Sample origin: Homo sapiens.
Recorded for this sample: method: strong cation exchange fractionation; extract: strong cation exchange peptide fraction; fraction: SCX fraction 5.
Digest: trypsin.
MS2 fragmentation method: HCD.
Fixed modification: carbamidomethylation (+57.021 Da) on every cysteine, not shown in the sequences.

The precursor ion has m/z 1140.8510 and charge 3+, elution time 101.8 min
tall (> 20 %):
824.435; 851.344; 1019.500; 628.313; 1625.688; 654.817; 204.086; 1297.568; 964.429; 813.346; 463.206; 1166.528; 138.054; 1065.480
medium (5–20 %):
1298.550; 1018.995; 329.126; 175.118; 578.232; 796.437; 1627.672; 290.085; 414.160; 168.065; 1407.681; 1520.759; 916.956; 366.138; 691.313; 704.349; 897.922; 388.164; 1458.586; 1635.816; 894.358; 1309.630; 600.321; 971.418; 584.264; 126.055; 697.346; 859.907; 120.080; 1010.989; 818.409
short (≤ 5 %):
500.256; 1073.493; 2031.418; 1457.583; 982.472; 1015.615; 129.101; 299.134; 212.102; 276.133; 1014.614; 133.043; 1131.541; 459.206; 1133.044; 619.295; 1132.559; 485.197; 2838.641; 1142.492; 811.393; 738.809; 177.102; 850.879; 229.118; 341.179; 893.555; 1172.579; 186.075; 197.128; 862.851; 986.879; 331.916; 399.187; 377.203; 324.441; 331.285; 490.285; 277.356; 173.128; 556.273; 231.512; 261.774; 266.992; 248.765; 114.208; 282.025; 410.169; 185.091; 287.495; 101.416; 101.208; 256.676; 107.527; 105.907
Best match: SRQQQPVPNSDAVLNCPACMTTLCLDCQR via the M+1 peak - good
Modifications: only the fixed ones
Formula: C136H227N45O48S5
From protein: E2F-associated phosphoprotein (EAPP, Q56P03)
Residues: 166-194
Organism: Homo sapiens
Observed mass: 3419.531 Da (M+1 peak)
Fragment assignments:
mz,ion
175.12,y1
463.21,y3
578.23,y4
691.31,y5
851.34,y6
964.43,y7
1065.48,y8
1166.53,y9
1297.57,y10
1457.58,y11
1625.69,y13
813.35,y13++
1298.55,y22++
500.26,b4
628.31,b5
824.44,b7
619.30,b11++
654.82,b12++
1407.68,b13
704.35,b13++
1520.76,b14
897.92,b16++
600.32,a5
796.44,a7
197.13,internal PV
212.10,internal PN
229.12,internal LD
299.13,internal PNS
329.13,internal CPA
388.16,internal LNC
414.16,internal PNSD
485.20,internal PNSDA
584.26,internal PNSDAV
133.04,immonium C(cam)
1458.59,y11 isotope